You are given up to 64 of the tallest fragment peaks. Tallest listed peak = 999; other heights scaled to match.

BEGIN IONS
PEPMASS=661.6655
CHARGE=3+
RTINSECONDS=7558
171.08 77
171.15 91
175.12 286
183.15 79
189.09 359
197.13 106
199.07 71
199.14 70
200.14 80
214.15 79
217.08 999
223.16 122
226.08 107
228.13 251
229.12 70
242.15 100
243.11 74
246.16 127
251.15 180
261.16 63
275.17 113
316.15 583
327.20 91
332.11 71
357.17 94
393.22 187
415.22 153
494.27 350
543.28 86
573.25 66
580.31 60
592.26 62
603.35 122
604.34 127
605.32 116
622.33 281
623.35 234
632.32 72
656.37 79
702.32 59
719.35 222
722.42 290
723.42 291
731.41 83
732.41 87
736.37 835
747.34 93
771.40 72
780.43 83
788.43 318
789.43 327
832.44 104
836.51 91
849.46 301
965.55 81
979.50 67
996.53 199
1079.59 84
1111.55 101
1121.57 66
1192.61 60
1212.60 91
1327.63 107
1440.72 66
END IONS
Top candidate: SEVVQLDTDFLNQTFAR [secure]
PTMs: none | Chemical formula: C87H135N23O30 | Mass error: +0.1 ppm | Matched intensity: 64% | Bond coverage: 15 of 16 | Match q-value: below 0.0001 | Protein match: Pyruvate kinase (pykA1, Q1LR38) | Neutral mass: 1981.975 Da | Stretches of unproven order: S1-E2
Assigned peaks: [(175.12, "y1 +R"), (246.16, "y2 +A"), (393.22, "y3 +F"), (494.27, "y4 +T"), (622.33, "y5 +Q"), (736.37, "y6 +N"), (849.46, "y7 +L"), (996.53, "y8 +F"), (1111.55, "y9 +D"), (1212.60, "y10 +T"), (1327.63, "y11 +D"), (1440.72, "y12 +L"), (217.08, "b2 +SE"), (316.15, "b3 +V"), (415.22, "b4 +V"), (543.28, "b5 +Q"), (656.37, "b6 +L"), (719.35, "y6-NH3"), (832.44, "y7-NH3"), (979.50, "y8-NH3"), (199.07, "b2-H2O"), (189.09, "a2"), (171.15, "internal VV-CO"), (199.14, "internal VV"), (200.14, "internal VQ-CO"), (214.15, "internal QL-CO"), (228.13, "internal VQ"), (229.12, "internal EV"), (242.15, "internal QL"), (243.11, "internal NQ"), (327.20, "internal VVQ"), (332.11, "internal DTD"), (357.17, "internal QLD")]
Probable co-eluting peptide: HLGTTIVIENLGGAGGTIGAK/3 at m/z 660.37, with b2 251.15, y3 275.17, y7 603.35, b7 722.42, y9 731.41, y10 788.43

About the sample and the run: Source organism: Cupriavidus metallidurans CH34. Sample details: medium: Tris-buffered mineral salt medium with sodium gluconate. Enzyme used for proteolysis: trypsin. The mass spectrometer used was Orbitrap Exploris 480, with HCD as the fragmentation method.